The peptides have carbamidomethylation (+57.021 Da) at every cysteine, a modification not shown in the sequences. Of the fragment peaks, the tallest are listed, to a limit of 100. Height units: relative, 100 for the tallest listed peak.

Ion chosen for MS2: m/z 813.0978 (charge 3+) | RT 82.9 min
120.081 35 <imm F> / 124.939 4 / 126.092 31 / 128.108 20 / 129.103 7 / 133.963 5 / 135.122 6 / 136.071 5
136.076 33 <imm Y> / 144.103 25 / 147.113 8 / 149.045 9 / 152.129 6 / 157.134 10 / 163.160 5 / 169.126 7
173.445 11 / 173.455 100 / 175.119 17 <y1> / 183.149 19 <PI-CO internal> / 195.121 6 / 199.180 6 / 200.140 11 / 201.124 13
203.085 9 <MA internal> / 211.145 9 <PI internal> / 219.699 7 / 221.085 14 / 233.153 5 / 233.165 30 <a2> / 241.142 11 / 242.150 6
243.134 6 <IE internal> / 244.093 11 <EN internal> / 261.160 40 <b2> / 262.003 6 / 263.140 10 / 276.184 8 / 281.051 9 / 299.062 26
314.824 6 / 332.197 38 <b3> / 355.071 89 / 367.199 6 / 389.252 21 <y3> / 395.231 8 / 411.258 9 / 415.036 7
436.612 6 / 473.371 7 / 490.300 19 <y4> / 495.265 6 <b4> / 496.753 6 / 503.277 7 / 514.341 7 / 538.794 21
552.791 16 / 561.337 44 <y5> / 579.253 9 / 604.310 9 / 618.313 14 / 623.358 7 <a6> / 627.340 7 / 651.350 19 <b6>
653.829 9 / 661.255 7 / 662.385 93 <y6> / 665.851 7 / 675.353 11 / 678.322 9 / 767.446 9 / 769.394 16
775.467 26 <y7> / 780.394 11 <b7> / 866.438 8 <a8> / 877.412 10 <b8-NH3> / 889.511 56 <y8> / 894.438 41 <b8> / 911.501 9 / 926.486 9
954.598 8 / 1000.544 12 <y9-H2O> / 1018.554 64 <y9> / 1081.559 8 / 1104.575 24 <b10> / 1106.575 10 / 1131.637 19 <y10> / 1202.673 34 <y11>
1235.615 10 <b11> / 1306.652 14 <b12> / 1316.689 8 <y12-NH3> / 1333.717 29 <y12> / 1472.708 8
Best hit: LFAYGVENPIMAIENLTATTLR
Confidence: 0.99
Cleavages seen: 17 of 21
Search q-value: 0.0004
Neutral mass: 2436.272 Da

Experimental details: The sample: organism: mouse cecal microbiota; treatment: 100% U-13C glucose labelling; medium: deoxygenated M9 medium with 0.3 g/L sodium thioglycolate; setting: anaerobic incubation. Cleavage enzyme: trypsin. Instrument: Orbitrap Fusion Lumos, HCD.